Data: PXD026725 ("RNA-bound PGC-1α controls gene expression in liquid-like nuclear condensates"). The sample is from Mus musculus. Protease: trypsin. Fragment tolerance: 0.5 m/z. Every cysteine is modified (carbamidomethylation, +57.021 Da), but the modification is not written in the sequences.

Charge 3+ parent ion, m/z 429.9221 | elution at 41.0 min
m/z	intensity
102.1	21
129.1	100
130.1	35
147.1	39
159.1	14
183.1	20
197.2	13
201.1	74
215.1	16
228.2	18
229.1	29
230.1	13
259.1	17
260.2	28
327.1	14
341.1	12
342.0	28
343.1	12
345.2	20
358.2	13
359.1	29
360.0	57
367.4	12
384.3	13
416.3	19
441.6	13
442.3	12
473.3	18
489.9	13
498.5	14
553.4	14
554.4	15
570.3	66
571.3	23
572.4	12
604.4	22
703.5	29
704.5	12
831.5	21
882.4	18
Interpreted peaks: {"147.1": "y1", "260.2": "y2", "604.4": "y6", "703.5": "y7", "831.5": "y8", "416.3": "y8^2", "229.1": "b2", "358.2": "b3", "129.1": "y1-H2O", "201.1": "a2", "704.5": "y7 13C"}
Leading candidate: VEEVKVSSAVLK [0.99]
Modifications: none
Elemental formula: C57H102N14O19
Mass error: -0.1 ppm
Intensity explained: 40%
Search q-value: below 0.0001
Protein match: NADH dehydrogenase [ubiquinone] 1 alpha subcomplex subunit 8 (Ndufa8, Q9DCJ5)
Protein positions: 15-26
Protein's organism: Mus musculus